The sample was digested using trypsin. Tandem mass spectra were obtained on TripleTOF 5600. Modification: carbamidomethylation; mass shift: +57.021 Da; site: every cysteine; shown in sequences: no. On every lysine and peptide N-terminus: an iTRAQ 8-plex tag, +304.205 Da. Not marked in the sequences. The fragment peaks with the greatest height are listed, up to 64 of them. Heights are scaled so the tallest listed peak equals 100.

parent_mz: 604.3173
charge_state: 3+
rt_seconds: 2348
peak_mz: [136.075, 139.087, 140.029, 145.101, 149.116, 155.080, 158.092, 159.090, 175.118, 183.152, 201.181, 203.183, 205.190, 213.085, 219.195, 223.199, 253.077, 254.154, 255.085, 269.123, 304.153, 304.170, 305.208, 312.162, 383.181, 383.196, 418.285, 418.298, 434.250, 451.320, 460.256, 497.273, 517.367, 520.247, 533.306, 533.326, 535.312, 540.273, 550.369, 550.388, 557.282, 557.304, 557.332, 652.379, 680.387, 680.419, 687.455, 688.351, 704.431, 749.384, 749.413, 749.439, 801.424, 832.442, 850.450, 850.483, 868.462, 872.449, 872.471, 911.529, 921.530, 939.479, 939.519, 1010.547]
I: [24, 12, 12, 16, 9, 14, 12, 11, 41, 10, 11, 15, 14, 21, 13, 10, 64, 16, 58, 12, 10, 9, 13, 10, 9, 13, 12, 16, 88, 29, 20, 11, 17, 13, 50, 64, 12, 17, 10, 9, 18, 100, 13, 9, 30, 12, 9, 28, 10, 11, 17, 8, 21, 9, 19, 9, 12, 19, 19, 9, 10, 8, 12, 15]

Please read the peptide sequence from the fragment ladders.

The precursor m/z of 604.3173 at charge 3+ translates to a neutral mass of 1809.930 Da.

y ladder, read from the C-terminal end, beginning with water plus a proton (19.018):
y1 175.118: +156.100 = R
y? 460.256: +285.138 = a mass that would fit E + R, or V + W
y? 557.304: +97.048 = P
y? 688.351: +131.047 = M
y? 801.424: +113.073 = L/I
y? 872.471: +71.047 = A
Gap between the last y ion and the whole peptide (MH+): 938.47 = a stretch that the mass alone does not identify

From a start of one proton (1.007), the b ions read from the N-terminal end:
b1 434.250: +433.243 = E with the terminal +304.21
b2 533.326: +99.076 = V
b3 680.387: +147.061 = F
b5 868.462: +188.075 = a mass that would fit G + M, or S + T
b7 1010.547: +142.085 = tentatively A + A

Given the precursor mass, the b ion at 868.462 and the y ion at 872.471 break bonds that are 71.01 apart: A

The steps fix EVF[gap 188.075]AALMP[gap 285.138]R, where a mass stands for residues that they leave open. Read L as L or I.

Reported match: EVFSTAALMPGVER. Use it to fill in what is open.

188.075 Da is ST, whose residues add up to 188.080.
285.138 Da is GVE, whose residues add up to 285.132.
Peptide mass: 1809.960 Da (calculated).

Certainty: 0.99
Matched peaks:
155.080 → int. PG
158.092 → y(1)-NH3
175.118 → y(1)
383.196 → int. PGVE
434.250 → b(1)
460.256 → y(4)
533.326 → b(2)
540.273 → y(5)-NH3
557.282 → y(11)-H2O 2+
557.304 → y(5)
680.387 → b(3)
688.351 → y(6)
749.413 → b(4)-H2O
801.424 → y(7)
850.450 → b(5)-H2O
868.462 → b(5)
872.471 → y(8)
939.519 → b(6)
1010.547 → b(7)